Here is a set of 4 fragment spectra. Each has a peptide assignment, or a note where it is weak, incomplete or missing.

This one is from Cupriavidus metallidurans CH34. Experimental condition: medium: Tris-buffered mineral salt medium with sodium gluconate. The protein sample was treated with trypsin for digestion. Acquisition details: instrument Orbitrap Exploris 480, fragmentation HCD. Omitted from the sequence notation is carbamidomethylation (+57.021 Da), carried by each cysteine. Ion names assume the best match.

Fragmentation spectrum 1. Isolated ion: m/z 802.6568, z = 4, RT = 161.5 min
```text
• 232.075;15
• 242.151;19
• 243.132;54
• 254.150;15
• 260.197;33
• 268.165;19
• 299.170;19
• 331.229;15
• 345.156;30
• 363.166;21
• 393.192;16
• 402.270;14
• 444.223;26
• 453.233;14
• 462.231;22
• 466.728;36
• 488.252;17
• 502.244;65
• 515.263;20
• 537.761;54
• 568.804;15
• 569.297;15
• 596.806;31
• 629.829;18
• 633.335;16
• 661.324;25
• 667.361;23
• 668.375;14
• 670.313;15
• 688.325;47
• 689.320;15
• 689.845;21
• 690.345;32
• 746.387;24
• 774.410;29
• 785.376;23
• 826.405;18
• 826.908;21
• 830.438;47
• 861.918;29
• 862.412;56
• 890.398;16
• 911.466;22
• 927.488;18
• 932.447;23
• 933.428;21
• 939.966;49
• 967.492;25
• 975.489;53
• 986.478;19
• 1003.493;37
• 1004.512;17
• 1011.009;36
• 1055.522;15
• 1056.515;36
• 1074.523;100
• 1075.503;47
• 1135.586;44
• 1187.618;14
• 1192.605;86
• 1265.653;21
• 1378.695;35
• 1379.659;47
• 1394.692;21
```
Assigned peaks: 232.075: int. AC, 242.151: b(3), 260.197: y(2), 299.170: int. AAGV, 331.229: y(3), 345.156: int. ACL, 402.270: y(4), 596.806: y(13)++, 670.313: b(8)-H2O, 688.325: b(8), 689.845: y(14)++, 690.345: y(14)++ isotope, 746.387: y(15)++, 785.376: b(9), 826.405: y(16)++, 826.908: y(16)++ isotope, 830.438: y(9), 861.918: y(17)++, 911.466: y(18)++, 932.447: b(10), 939.966: y(19)++, 967.492: y(10), 975.489: y(20)++, 1003.493: b(11), 1011.009: y(21)++, 1056.515: b(12)-H2O, 1074.523: b(12), 1135.586: y(12), 1187.618: b(13), 1192.605: y(13), 1378.695: y(14)
Suggested sequence: LAGSSGTNPFAAIAAGVACLWGPAHGGANEAALK
Match probability: 0.99
Calculated mass: 3206.5931 Da | Intensity explained: 55%

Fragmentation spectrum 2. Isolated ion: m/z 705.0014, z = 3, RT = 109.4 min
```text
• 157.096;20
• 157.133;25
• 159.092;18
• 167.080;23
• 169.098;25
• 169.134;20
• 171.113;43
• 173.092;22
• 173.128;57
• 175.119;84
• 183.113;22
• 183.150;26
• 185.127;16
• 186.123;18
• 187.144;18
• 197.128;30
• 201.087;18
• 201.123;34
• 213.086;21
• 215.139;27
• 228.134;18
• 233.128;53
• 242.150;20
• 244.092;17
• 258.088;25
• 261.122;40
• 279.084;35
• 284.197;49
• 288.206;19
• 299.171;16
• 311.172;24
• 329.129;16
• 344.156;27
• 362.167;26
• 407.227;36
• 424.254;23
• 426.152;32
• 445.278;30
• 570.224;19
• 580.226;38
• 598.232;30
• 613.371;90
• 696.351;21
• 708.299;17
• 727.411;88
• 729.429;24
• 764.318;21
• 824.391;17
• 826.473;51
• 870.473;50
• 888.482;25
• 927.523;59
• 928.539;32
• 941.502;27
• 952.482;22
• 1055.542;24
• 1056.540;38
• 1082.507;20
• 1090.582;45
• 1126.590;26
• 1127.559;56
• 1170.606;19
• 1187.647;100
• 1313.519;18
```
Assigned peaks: 175.119: y(1), 279.084: b(2), 311.172: int. VNP, 329.129: int. PCA, 424.254: int. NPVL, 426.152: b(3), 580.226: b(5)-H2O, 598.232: b(5), 613.371: y(5), 727.411: y(6), 826.473: y(7), 927.523: y(8), 1090.582: y(9), 1170.606: y(10)-NH3, 1187.647: y(10)
Suggested sequence: M[Oxidation]MFATPCAPYTVNPVLER
Match probability: 0.50
Also possible: MM[Oxidation]FATPCAPYTVNPVLER - 0.50
Positional isomers that this scan does not fully resolve.

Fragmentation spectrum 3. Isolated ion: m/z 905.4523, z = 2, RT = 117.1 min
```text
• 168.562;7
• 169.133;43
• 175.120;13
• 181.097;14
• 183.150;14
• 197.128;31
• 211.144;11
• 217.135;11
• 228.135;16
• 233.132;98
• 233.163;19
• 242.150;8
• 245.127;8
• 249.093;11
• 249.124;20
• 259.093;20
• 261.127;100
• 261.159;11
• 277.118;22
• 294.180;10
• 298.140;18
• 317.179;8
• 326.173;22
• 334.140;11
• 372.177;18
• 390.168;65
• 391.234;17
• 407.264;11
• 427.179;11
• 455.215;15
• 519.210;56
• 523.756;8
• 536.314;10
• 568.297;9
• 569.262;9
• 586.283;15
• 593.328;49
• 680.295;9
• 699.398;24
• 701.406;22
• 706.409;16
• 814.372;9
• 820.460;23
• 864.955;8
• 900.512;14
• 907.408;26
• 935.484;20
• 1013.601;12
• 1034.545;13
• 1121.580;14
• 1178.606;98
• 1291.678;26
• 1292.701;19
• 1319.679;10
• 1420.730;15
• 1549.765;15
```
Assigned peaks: 197.128: b(2)-CH4SO, 228.135: int. NI, 233.132: a(2), 233.163: int. FI-CO, 249.124: int. EF-CO, 259.093: int. EE, 261.127: b(2), 261.159: int. FI, 277.118: int. EF, 326.173: b(3)-CH4SO, 334.140: int. GEF, 372.177: int. LEE, 390.168: b(3), 407.264: y(3), 455.215: b(4)-CH4SO, 519.210: b(4), 536.314: y(4), 568.297: b(5)-CH4SO, 593.328: y(5), 706.409: y(6), 820.460: y(7), 935.484: y(8), 1034.545: y(9), 1121.580: y(10), 1178.606: y(11), 1291.678: y(12), 1420.730: y(13), 1549.765: y(14)
Suggested sequence: M[Oxidation]LEEIGSVDNIGEFIK
Match probability: 0.99
Calculated mass: 1808.8866 Da | Intensity explained: 68%

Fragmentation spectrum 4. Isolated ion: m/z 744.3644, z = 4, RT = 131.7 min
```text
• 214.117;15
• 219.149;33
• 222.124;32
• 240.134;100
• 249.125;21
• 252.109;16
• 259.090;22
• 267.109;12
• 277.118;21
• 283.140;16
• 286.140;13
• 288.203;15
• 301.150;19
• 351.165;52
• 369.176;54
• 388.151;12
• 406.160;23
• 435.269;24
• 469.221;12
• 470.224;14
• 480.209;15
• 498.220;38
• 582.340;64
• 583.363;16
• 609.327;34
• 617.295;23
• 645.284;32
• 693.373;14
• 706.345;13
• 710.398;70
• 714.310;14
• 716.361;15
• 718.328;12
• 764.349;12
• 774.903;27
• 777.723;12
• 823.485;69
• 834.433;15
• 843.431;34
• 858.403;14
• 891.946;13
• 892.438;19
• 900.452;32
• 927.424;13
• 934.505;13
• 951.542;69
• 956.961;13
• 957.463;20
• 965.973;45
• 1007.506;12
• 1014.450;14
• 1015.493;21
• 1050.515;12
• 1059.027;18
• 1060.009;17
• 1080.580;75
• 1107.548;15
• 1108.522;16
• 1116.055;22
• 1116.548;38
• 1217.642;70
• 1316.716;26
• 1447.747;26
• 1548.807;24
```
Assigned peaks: 214.117: int. VN, 222.124: b(2)-H2O, 240.134: b(2), 249.125: int. EF-CO, 252.109: int. NH, 267.109: int. HE, 277.118: int. EF, 283.140: int. VNS-H2O, 288.203: y(2), 301.150: int. VNS, 351.165: b(3)-H2O, 369.176: b(3), 388.151: int. EEF-H2O, 406.160: int. EEF, 435.269: y(3), 469.221: int. HTMV, 470.224: a(4), 480.209: b(4)-H2O, 498.220: b(4), 582.340: y(4), 609.327: y(9)++, 617.295: a(5), 645.284: b(5), 693.373: y(5)-NH3, 706.345: y(17)+++, 710.398: y(5), 764.349: b(13)++, 774.903: y(12)++, 823.485: y(6), 834.433: y(13)-H2O++, 843.431: y(13)++, 858.403: b(7), 891.946: y(14)-NH3++, 900.452: y(14)++, 927.424: b(8)-H2O, 934.505: y(7)-NH3, 951.542: y(7), 956.961: y(15)-H2O++, 957.463: y(15)-NH3++, 965.973: y(15)++, 1015.493: y(16)++, 1050.515: y(17)-NH3++, 1059.027: y(17)++, 1080.580: y(8), 1107.548: y(18)-NH3++, 1116.055: y(18)++, 1116.548: y(18)++ isotope, 1217.642: y(9), 1316.716: y(10), 1447.747: y(11), 1548.807: y(12)
Suggested sequence: [Gln->pyro-Glu]-QKEEFVNSVMNHTMVHEQLQFFLR
Match probability: 0.99
Calculated mass: 2973.4266 Da | Intensity explained: 88%